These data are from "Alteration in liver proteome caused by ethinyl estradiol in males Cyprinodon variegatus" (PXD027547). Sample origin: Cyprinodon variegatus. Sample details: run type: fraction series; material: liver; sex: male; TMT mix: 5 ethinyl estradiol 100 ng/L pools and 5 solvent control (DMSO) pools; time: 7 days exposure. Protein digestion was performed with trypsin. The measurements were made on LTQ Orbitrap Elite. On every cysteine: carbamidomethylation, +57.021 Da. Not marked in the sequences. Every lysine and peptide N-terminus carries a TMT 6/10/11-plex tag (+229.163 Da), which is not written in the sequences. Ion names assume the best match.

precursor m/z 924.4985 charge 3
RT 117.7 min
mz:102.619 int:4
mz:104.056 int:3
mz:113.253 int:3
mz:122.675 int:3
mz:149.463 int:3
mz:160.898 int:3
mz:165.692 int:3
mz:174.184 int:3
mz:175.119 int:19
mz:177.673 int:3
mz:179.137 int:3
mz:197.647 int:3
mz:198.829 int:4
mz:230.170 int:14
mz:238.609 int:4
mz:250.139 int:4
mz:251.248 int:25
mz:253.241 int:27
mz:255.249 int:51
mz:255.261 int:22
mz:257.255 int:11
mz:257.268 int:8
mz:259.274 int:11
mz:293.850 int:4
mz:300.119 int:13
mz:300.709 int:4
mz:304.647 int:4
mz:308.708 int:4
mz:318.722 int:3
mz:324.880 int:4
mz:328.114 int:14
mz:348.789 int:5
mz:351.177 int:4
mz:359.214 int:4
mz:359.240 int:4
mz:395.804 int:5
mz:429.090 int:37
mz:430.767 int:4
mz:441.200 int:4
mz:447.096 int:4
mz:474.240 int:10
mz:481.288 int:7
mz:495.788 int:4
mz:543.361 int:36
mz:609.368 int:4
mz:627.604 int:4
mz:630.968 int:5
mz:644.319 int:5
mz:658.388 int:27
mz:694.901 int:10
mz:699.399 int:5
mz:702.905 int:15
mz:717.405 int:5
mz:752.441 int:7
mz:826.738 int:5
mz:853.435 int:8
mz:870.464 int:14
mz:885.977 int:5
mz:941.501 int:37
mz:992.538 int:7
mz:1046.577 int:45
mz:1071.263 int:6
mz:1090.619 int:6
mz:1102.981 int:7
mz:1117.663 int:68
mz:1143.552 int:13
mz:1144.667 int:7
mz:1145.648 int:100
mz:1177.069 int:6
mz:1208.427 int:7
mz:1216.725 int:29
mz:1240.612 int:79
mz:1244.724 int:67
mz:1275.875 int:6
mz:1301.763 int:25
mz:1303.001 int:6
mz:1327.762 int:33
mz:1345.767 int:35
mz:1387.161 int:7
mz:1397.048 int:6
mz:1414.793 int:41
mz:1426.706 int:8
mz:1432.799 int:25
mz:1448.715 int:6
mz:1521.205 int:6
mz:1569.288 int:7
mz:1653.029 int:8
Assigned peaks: 175.119 (y1), 230.170 (tag ion), 300.119 (internal PSD), 328.114 (internal PDD), 359.214 (b1), 359.240 (y3), 474.240 (b2), 543.361 (y5), 658.388 (y6), 853.435 (y8-NH3), 870.464 (y8), 941.501 (y9), 1046.577 (b6), 1117.663 (a7), 1143.552 (y11), 1145.648 (b7), 1216.725 (a8), 1240.612 (y12), 1244.724 (b8), 1327.762 (b9-H2O), 1345.767 (b9), 1414.793 (b10-H2O), 1426.706 (y14), 1432.799 (b10)
Candidates:
- EDKGTGVVTSVPSDAPDDIAALR (confident)
Modifications: only the fixed ones
Elemental formula: C113[13C]8H201N29[15N]2O42
Calculated monoisotopic mass: 2770.4754 Da
Cleavages seen: 15 of 22
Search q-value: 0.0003
Source protein: Leucine--tRNA ligase, cytoplasmic (A0A3Q2D199)